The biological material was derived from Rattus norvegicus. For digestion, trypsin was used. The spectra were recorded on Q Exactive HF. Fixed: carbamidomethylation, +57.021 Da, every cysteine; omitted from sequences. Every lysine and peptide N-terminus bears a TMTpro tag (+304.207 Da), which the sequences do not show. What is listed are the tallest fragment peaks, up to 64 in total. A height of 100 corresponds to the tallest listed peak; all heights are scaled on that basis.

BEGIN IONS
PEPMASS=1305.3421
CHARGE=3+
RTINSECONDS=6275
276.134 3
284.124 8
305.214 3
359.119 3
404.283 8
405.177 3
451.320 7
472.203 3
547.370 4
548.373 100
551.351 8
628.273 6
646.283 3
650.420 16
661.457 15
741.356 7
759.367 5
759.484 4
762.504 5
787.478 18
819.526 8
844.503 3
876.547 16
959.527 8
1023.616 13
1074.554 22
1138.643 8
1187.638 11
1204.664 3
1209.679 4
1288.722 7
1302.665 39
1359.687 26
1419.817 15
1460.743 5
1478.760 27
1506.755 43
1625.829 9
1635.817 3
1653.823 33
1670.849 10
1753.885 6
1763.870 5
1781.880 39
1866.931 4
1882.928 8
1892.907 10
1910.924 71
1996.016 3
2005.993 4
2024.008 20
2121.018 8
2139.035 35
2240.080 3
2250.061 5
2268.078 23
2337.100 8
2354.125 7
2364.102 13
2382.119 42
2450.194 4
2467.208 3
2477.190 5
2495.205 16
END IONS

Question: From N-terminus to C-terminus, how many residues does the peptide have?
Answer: Its length is 30 residues.

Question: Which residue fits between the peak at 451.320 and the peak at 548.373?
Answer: Spacing 97.053 -> proline (P), residue mass 97.053.

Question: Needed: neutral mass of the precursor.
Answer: (m/z − 1.00728) × 3 = 3913.004 Da.

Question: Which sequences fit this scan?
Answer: {"VFVHGDDLDGFFQEIDENILPADFGGTLPK": "very strong"}

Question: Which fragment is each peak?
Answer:
276.13  FQ internal
284.12  PAD internal
305.21  tag ion
359.12  DEN internal
404.28  b1
405.18  FQE internal
451.32  y1
472.20  IDEN internal
548.37  y2
551.35  b2
650.42  b3
661.46  y3
759.48  a4
762.50  y4
787.48  b4
819.53  y5
844.50  b5
876.55  y6
959.53  b6
1023.62  y7
1074.55  b7
1138.64  y8
1187.64  b8
1209.68  y9
1288.72  y10-H2O
1302.67  b9
1359.69  b10
1419.82  y11
1478.76  a11
1506.76  b11
1625.83  a12
1635.82  b12-H2O
1653.82  b12
1753.89  a13
1763.87  b13-H2O
1781.88  b13
1882.93  a14
1892.91  b14-H2O
1910.92  b14
1996.02  a15
2005.99  b15-H2O
2024.01  b15
2121.02  b16-H2O
2139.04  b16
2240.08  a17
2250.06  b17-H2O
2268.08  b17
2354.13  a18
2364.10  b18-H2O
2382.12  b18
2467.21  a19
2477.19  b19-H2O
2495.21  b19

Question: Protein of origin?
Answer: Retinaldehyde-binding protein 1 (Rlbp1, A6JC48), residues 266 to 295.

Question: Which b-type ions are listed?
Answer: b1, b2, b3, b4, b5, b6, b7, b8, b9, b10, b11, b12, b13, b14, b15, b16, b17, b18 and b19.